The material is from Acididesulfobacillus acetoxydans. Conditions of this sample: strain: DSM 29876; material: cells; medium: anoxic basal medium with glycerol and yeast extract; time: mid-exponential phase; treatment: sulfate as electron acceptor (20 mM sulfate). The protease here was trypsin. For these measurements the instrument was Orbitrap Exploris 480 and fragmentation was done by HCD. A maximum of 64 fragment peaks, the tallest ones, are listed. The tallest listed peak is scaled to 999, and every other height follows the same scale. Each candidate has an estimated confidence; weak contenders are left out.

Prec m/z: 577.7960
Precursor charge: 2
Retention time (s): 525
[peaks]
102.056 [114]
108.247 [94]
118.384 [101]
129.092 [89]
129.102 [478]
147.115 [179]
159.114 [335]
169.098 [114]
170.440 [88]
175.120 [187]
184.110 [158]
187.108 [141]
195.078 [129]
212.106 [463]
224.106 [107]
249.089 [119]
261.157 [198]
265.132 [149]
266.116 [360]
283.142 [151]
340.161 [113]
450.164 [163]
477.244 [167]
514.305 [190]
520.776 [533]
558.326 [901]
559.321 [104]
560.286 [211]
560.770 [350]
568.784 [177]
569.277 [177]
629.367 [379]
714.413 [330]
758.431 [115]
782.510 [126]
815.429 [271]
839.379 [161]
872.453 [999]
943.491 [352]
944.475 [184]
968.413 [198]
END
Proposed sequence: NPAGGEAPSLNK 99%
Modified residues: none; Elemental formula: C48H79N15O18; Monoisotopic mass: 1153.5728 Da; Error: +4.1 ppm; Explained intensity: 61%; Bond coverage: 8 of 11; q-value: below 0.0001; From protein: Elongator protein 3/MiaB/NifB (DEACI_0319, A0A8S0WDY6); Taxon: Acididesulfobacillus acetoxydans; Residues the ladder does not order: G5-E6, P8-L10
Ion assignments:
  102.056 E immonium
  129.102 y1-H2O
  147.115 y1
  169.098 PA internal
  184.110 a2
  195.078 b2-NH3
  212.106 b2
  261.157 y2
  265.132 b3-H2O
  266.116 b3-NH3
  283.142 b3
  340.161 b4
  520.776 y11++
  558.326 y5
  629.367 y6
  815.429 y8
  872.453 y9
  943.491 y10